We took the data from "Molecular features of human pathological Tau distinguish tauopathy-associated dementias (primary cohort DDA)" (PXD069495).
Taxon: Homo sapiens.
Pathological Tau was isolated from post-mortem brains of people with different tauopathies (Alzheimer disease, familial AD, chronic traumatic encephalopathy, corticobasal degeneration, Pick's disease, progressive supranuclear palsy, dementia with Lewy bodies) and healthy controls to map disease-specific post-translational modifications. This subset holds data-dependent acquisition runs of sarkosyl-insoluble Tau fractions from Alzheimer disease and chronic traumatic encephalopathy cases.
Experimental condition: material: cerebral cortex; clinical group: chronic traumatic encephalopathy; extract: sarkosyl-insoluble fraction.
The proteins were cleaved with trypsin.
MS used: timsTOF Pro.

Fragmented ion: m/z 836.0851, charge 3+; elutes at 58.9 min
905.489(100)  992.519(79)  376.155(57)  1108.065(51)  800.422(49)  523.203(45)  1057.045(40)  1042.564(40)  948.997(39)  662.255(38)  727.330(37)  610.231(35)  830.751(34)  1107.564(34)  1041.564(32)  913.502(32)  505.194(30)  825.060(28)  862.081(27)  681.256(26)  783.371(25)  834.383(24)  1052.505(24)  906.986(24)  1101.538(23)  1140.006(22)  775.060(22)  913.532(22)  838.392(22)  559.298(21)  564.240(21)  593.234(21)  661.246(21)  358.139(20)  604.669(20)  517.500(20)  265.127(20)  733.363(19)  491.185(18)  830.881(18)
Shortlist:
#1 EYTESSPSEDKVIQLDTNVPVR - 0.90
Modifications: none; Monoisotopic mass: 2505.2235 Da; Precursor error: +4.0 ppm; Backbone bonds with an ion: 8 of 21; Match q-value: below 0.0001; Stretches of unproven order: E1-Y2, P7-I13, D16-R22
Fragment annotation: 905.489 y16++, 992.519 y18++, 376.155 b3-H2O, 1108.065 y20++ isotope, 800.422 y7, 523.203 b4, 1057.045 y19++, 1042.564 y9 isotope, 948.997 y17++, 610.231 b5, 1107.564 y20++, 1041.564 y9, 913.502 y8, 505.194 b4-H2O